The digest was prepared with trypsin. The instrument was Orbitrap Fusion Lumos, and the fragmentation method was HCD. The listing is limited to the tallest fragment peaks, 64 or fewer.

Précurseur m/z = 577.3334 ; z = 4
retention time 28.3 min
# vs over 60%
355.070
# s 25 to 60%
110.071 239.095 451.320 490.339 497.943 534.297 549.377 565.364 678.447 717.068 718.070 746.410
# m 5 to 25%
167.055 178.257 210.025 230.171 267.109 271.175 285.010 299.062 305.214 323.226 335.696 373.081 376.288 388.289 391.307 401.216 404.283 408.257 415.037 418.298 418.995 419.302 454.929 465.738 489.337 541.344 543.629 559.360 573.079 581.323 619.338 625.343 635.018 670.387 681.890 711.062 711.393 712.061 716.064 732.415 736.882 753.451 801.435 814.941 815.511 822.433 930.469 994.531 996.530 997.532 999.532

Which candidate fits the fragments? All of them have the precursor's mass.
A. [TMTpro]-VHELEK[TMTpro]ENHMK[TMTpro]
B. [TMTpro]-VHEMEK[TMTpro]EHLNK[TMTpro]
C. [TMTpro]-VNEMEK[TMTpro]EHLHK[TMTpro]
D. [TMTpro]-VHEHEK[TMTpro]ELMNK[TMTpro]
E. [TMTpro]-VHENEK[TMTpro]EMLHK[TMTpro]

Option B.

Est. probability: 0.99
Marked peaks:
| m/z | ion |
|---|---|
| 451.320 | y1 +K[TMTpro] |
| 565.364 | y2 +N |
| 678.447 | y3 +L |
| 815.511 | y4 +H |
| 408.257 | y4++ |
| 753.451 | y7++ +EK[TMTpro]E |
| 635.018 | y10+++ +HEM |
| 404.283 | b1 +[TMTpro]-V |
| 541.344 | b2 +H |
| 271.175 | b2++ |
| 670.387 | b3 +E |
| 335.696 | b3++ |
| 401.216 | b4++ +M |
| 930.469 | b5 +E |
| 465.738 | b5++ |
| 681.890 | b6++ +K[TMTpro] |
| 454.929 | b6+++ |
| 746.410 | b7++ +E |
| 497.943 | b7+++ |
| 814.941 | b8++ +H |
| 543.629 | b8+++ |
| 581.323 | b9+++ +L |
| 619.338 | b10+++ +N |
| 376.288 | a1 |
| 573.079 | precursor-NH3++++ |
| 822.433 | EMEK[TMTpro] internal |
| 110.071 | H immonium |
| 305.214 | intact tag |